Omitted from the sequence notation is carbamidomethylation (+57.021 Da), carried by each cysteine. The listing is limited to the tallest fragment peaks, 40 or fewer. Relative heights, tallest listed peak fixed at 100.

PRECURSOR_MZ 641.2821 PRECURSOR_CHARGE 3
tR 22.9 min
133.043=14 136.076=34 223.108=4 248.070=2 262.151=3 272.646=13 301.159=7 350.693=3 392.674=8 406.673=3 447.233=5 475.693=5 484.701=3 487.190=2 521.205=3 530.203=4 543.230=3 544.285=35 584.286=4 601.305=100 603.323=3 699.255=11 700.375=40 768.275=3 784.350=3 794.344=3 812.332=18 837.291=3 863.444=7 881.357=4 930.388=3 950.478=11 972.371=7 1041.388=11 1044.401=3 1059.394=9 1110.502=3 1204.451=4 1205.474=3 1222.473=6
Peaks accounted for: 262.151: y2 +SR | 447.233: y4 +GQ | 544.285: y5 +P | 272.646: y5 2+ | 601.305: y6 +G | 301.159: y6 2+ | 700.375: y7 +V | 350.693: y7 2+ | 863.444: y8 +Y | 950.478: y9 +S | 1110.502: y10 +C | 699.255: b7 | 812.332: b8 +L | 406.673: b8 2+ | 972.371: b9 +C | 1059.394: b10 +S | 530.203: b10 2+ | 1222.473: b11 +Y | 584.286: y6-NH3 | 1041.388: b10-H2O | 521.205: b10-H2O 2+ | 1204.451: b11-H2O | 248.070: internal CS | 133.043: C(cam) immonium | 136.076: Y immonium
Leading candidate: GGCHTDALCSYVGPGQSR
Match probability: 99%
Other possibilities: nothing close
Modifications: only the fixed ones
Molecular formula: C77H120N26O28S2
Share of listed intensity explained: 87%
Backbone bonds with an ion: 9 of 17
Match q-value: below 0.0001
Order taken from the database: G1-A7, G15-Q16, S17-R18

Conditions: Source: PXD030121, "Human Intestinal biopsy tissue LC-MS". Origin (species): Homo sapiens. Sample conditions: material: colon biopsy tissue; clinical group: severe ulcerative colitis; treatment: none (no infliximab history). The enzyme used for digestion was trypsin. Acquired on Orbitrap Exploris 480 with HCD.